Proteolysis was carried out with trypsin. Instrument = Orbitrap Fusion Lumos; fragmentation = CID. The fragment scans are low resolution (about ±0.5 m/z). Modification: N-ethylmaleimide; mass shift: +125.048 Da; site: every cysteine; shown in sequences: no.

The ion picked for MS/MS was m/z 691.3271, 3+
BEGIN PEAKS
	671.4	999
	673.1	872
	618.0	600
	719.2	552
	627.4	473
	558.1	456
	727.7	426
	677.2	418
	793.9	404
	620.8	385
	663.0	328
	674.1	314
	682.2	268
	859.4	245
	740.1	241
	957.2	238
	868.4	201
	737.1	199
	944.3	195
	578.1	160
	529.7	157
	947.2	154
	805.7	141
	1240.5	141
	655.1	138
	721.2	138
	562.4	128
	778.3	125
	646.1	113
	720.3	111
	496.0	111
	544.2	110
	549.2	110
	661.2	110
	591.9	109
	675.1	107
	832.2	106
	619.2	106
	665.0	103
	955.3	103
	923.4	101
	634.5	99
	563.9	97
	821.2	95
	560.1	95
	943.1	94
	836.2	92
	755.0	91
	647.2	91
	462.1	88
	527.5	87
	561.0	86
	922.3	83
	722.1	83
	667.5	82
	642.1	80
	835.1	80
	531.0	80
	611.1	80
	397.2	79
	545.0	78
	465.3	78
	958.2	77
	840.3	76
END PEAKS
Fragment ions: 462.1 -> y3+ | 618.0 -> y5+ | 719.2 -> y6+ | 832.2 -> y7+ | 947.2 -> y8+ | 558.1 -> y10++ | 944.3 -> y15++ | 957.2 -> b7+ | 527.5 -> b8++ | 1240.5 -> b10+ | 620.8 -> b10++ | 677.2 -> b11++ | 727.7 -> b12++ | 805.7 -> b14++ | 465.3 -> y8-H2O++ | 840.3 -> b15-H2O++ | 619.2 -> y5+ M+1 | 720.3 -> y6+ M+1 | 958.2 -> b7+ M+1
Leading candidate: ALYMHCLPADITGVSCK
Assignment confidence: secure
Modified residues: only the fixed ones
Chemical formula: C91H142N22O27S3
Calculated monoisotopic mass: 2070.9577 Da
Precursor mass error: +0.9 ppm
Cleavages seen: 8 of 16
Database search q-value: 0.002
Observed mass: 2070.959 Da